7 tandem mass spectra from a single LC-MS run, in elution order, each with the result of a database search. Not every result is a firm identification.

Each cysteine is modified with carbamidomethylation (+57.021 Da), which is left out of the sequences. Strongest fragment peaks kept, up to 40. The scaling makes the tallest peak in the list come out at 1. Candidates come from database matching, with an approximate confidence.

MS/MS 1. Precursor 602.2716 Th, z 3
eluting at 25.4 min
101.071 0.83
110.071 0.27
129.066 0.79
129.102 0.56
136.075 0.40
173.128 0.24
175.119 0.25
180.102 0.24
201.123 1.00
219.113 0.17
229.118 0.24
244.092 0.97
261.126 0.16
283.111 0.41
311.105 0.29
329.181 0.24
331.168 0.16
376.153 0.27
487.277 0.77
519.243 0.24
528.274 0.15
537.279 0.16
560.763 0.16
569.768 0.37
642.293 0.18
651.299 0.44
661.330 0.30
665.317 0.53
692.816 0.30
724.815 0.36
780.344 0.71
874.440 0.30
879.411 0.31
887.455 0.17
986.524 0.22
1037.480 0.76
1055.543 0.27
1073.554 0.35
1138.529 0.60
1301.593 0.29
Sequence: GADIM[Oxidation]YTGTVDCW[Oxidation]RK (prob. 75%); or something else (prob. 25%)
Identified fragments: 201.123 internal-TV, 244.092 b3+, 101.071 a2+, 129.066 b2+, 487.277 y3-H2O+, 1037.480 y8+, 780.344 y5+, 1138.529 y9+, 129.102 y1-H2O+, 665.317 y4+, 651.299 y10++, 283.111 internal-M[Oxidation]Y-CO, 136.075 imm(Y), 569.768 y9++, 724.815 y11++, 879.411 y6+, 692.816 y11-CH4SO++, 1301.593 y10+, 311.105 internal-M[Oxidation]Y, 376.153 internal-DIM[Oxidation], 173.128 internal-TV-CO, 229.118 internal-DI, 519.243 y8++, 642.293 y10-H2O++, 560.763 y9-H2O++, 261.126 internal-IM[Oxidation]

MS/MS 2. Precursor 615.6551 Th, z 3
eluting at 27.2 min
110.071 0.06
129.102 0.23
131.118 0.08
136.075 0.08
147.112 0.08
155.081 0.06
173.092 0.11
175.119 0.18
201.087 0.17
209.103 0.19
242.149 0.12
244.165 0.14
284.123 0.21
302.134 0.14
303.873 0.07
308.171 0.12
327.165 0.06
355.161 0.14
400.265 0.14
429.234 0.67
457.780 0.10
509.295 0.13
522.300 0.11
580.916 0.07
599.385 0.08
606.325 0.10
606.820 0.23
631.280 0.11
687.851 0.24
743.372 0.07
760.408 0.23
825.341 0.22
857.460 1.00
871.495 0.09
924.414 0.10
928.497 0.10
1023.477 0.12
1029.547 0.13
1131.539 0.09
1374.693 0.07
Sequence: IQTQPGYAN[Deamidated]TLRDAAPK (prob. 80%); or something else (prob. 20%)
Identified fragments: 687.851 y13++, 129.102 y1-H2O+, 244.165 y2+, 242.149 b2+, 871.495 y8+, 136.075 imm(Y), 147.112 y1+, 1374.693 y13+, 743.372 y14-NH3++

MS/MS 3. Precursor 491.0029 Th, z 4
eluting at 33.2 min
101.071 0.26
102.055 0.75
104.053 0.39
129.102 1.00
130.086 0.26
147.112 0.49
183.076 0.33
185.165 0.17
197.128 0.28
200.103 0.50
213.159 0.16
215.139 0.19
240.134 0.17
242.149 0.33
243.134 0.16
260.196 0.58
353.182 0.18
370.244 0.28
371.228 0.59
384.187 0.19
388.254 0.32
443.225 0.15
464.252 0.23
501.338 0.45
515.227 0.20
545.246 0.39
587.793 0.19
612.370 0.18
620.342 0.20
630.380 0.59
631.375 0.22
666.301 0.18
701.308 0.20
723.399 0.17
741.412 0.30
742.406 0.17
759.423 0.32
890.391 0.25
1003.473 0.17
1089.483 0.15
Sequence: AQKDEEKMEIQ[Deamidated]EIQLK (prob. 99%)
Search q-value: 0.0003
Identified fragments: 129.102 y1-H2O+, 102.055 imm(E), 371.228 y3-NH3+, 630.380 y5+, 260.196 y2+, 200.103 b2+, 147.112 y1+, 501.338 y4+, 545.246 b9++, 104.053 imm(M), 242.149 internal-IQ, 183.076 b2-NH3+, 388.254 y3+, 759.423 y6+, 741.412 y6-H2O+, 370.244 y3-H2O+, 130.086 y1-NH3+, 101.071 imm(Q), 701.308 b6+, 215.139 internal-EI-CO, 612.370 y5-H2O+, 243.134 internal-EI, 443.225 b4+, 1089.483 b9+

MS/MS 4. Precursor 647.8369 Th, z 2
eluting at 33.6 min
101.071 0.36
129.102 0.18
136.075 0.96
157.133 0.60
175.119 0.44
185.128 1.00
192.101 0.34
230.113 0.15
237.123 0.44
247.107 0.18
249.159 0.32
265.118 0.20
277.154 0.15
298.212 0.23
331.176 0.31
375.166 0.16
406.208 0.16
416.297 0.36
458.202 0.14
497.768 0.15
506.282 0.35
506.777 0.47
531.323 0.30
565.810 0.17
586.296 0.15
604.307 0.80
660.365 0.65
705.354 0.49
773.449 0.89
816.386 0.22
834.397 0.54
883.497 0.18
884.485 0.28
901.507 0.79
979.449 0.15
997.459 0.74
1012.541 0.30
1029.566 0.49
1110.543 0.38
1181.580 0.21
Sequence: IALYETPTGW[Oxidation]K (prob. 75%); or something else (prob. 25%)
Identified fragments: 185.128 b2+, 136.075 imm(Y), 604.307 y5+, 997.459 y8+, 157.133 a2+, 834.397 y7+, 705.354 y6+, 1110.543 y9+, 249.159 internal-LY-CO, 331.176 y2-H2O+, 298.212 b3+, 816.386 y7-H2O+, 1181.580 y10+, 129.102 y1-H2O+, 406.208 y3+, 979.449 y8-H2O+, 586.296 y5-H2O+, 277.154 internal-LY, 458.202 internal-PTGW[Oxidation]

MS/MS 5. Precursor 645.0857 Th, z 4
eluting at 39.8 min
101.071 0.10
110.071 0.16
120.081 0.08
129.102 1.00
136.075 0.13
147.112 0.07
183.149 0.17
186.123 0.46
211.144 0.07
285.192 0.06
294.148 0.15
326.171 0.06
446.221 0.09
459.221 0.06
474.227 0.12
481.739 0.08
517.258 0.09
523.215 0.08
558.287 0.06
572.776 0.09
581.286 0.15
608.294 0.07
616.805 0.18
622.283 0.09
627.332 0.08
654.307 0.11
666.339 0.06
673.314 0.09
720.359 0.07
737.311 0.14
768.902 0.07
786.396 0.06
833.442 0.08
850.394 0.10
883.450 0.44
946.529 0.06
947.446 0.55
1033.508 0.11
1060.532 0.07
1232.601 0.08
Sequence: KVYFHTDAAQAVGKIPLDVNDM[Oxidation]K via the M+1 peak (prob. 99%)
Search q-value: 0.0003
Identified fragments: 129.102 y1-H2O+, 947.446 y8+, 186.123 internal-GK, 883.450 y8-CH4SO+, 616.805 b11++, 110.071 imm(H), 294.148 y2+, 581.286 b10++, 737.311 y6+, 136.075 imm(Y), 474.227 y8++, 654.307 internal-PLDVND, 1033.508 b9+, 850.394 y7+, 101.071 imm(Q), 517.258 b9++, 446.221 b7++, 572.776 b10-NH3++, 622.283 y5+, 673.314 y6-CH4SO+, 120.081 imm(F), 523.215 y4+, 481.739 b8++, 1232.601 b11+, 211.144 b2-NH3+, 608.294 b11-NH3++, 147.112 y1+, 1060.532 y9+, 459.221 y4-CH4SO+, 786.396 y7-CH4SO+, 285.192 internal-VGK, 666.339 b12++, 558.287 y5-CH4SO+, 326.171 internal-PLD

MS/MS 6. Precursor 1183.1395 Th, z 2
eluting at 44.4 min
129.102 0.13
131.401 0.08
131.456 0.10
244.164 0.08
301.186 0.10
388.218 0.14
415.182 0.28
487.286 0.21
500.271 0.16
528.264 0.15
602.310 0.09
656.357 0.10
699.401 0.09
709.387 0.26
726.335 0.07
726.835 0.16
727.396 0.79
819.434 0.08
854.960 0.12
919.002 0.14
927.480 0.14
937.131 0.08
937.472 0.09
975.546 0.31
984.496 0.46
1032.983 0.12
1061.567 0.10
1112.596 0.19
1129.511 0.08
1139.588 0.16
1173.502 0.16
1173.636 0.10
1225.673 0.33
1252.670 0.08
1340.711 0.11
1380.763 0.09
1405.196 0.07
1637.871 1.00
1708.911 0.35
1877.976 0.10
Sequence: LEGDIKAPSLDIKGPEVDVSGPK via the M+1 peak (prob. 99%)
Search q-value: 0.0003
Identified fragments: 1637.871 y16+, 727.396 b7+, 984.496 y10+, 1708.911 y17+, 1225.673 y12+, 975.546 y19++, 415.182 b4+, 709.387 b7-H2O+, 487.286 y5+, 1112.596 y11+, 1139.588 b11+, 500.271 a5+, 528.264 b5+, 388.218 y4+, 919.002 y18++, 927.480 y9+, 129.102 y1-H2O+, 854.960 y17++, 1340.711 y13+, 656.357 b6+, 1061.567 y21++, 301.186 y3+, 1173.636 precursor-H2O++, 1877.976 b18+, 1380.763 b13+, 602.310 y6+, 699.401 a7+, 1252.670 b12+, 819.434 y16++, 244.164 y2+

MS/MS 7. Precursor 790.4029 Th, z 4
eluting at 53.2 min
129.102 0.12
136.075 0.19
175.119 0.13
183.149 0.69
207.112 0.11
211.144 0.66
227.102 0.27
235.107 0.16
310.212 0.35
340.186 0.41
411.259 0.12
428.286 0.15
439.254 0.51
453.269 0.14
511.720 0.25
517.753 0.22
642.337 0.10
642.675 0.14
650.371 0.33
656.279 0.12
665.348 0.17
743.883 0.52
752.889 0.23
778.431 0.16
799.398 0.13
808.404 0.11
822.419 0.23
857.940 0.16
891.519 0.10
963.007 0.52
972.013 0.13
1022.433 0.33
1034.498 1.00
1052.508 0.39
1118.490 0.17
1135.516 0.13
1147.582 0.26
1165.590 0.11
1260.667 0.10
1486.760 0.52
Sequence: unassigned

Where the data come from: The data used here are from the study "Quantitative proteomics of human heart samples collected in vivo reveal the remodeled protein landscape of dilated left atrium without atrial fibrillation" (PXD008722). Sample source (organism): Homo sapiens. Sample conditions: material: right atrium biopsy; clinical group: mitral valve regurgitation; fraction: 2. Protease used: trypsin. Note that the data were acquired on Q Exactive with HCD fragmentation.